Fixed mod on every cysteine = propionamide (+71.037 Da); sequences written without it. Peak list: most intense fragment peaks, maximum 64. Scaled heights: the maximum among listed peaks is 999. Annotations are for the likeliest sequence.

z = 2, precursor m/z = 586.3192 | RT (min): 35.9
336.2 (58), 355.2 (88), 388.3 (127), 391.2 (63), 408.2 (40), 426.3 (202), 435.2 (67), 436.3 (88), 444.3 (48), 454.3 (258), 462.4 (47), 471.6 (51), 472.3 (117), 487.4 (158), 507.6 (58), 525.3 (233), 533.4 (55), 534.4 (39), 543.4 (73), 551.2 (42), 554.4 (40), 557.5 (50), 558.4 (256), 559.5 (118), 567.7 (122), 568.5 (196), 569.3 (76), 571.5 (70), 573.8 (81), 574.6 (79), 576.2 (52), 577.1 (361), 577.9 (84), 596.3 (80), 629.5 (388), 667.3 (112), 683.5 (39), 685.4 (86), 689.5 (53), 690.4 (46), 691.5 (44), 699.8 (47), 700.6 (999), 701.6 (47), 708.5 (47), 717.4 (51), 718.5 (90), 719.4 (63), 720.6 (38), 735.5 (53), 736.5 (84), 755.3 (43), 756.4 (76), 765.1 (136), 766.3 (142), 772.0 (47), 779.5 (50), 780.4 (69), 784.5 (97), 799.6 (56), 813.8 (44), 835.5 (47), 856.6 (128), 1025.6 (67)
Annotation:
- y3 +LQK, 388.3
- y4 +V, 487.4
- y5 +A, 558.4
- y6 +A, 629.5
- y7 +A, 700.6
- y8 +V, 799.6
- y9 +G, 856.6
- b5, 472.3
- b6 +A, 543.4
- b8 +AA, 685.4
- b9 +V, 784.5
- y7-NH3, 683.5
- b4-H2O, 355.2
- b5-H2O, 454.3
- b6-H2O, 525.3
- b7-H2O, 596.3
- b8-H2O, 667.3
- a5, 444.3
- precursor-H2O²⁺, 577.1
- y5 13C, 559.5
- y7 13C, 701.6
Candidates, best first:
* EGEGVAAAVLQK (confidence 0.99)
Modified residues: none | Calculated mass: 1170.6245 Da | Bond coverage: 7 of 11 | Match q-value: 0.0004 | Order not shown by the fragments: E1-E3, L10-K12

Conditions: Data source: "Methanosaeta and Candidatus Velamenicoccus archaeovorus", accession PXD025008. Experimental condition: run type: fraction series; organism: Methanosaeta and Candidatus Velamenicoccus archaeovorus (enrichment culture); material: cells; medium: methanogenic medium with limonene as carbon source; fraction: gel slice 10. Digestion was done with trypsin. Fragmentation was carried out by CID, with LTQ Orbitrap Velos as the instrument. Fragments were measured at unit resolution, so match them within 0.5 m/z.